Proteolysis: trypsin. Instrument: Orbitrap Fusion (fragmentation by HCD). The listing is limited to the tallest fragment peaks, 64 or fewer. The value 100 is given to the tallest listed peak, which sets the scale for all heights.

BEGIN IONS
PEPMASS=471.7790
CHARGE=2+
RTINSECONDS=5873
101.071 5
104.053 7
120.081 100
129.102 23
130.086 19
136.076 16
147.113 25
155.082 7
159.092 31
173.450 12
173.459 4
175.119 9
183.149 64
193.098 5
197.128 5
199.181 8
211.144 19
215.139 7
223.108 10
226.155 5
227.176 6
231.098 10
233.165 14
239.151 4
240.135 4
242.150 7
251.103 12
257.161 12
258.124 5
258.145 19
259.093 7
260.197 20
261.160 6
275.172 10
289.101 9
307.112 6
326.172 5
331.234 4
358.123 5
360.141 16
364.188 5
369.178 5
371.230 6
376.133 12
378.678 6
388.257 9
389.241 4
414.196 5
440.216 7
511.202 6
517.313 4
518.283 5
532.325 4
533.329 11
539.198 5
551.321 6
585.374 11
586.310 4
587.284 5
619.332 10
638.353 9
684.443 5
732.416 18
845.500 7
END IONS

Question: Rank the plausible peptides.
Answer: PILTEEIK
How sure: confident, 99%

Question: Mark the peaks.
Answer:
129.102: y1-H2O
130.086: y1-NH3
147.113: y1
183.149: a2
211.144: b2
260.197: y2
360.141: int TEE
371.230: y3-H2O
389.241: y3
518.283: y4
619.332: y5
732.416: y6
845.500: y7

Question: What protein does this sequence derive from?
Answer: Electron transfer flavoprotein FAD-binding domain protein (etfA, D5RDU7), residues 378 to 385.

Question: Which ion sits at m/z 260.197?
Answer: m/z 260.197 is due to y2, that is, the last 2 residues (IK), charge 1+.

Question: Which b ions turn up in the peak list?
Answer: b2.

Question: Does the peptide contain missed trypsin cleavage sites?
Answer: No.